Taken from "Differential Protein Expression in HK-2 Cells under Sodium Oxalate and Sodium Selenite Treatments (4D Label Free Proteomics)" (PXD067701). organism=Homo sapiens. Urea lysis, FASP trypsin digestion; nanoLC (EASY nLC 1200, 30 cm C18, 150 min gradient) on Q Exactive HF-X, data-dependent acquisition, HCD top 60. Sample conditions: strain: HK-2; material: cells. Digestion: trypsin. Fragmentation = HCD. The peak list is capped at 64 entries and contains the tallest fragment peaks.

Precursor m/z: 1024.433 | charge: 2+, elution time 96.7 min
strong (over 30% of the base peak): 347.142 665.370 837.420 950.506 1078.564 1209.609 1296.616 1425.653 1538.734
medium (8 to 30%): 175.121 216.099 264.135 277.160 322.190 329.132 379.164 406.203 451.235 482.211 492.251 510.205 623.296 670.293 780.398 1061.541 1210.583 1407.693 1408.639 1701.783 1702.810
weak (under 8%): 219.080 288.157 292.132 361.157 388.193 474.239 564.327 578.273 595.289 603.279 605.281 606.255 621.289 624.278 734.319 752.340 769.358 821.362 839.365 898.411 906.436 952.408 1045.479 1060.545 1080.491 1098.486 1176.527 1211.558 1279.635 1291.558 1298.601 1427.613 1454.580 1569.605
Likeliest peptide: FTTEDYDMFEVC(cam)FESK
Confidence: 90%
Alternative assignments: none close
Modifications: carbamidomethylation on C12; Formula: C91H126N18O32S2; Monoisotopic mass: 2046.8227 Da; Matched intensity: 6%; Backbone bonds with an ion: 8 of 15; Protein: Transmembrane emp24 domain-containing protein 10 (TMED10, P49755); Protein's organism: Homo sapiens; Stretches of unproven order: F1-E4, C12-K16
What each peak is:
ion	m/z
y4-H2O	492.251
y5	670.293
y8	1045.479
y6-NH3	752.340
y9	1176.527
y10	1291.558
y7	898.411
y12	1569.605
y11	1454.580
y6	769.358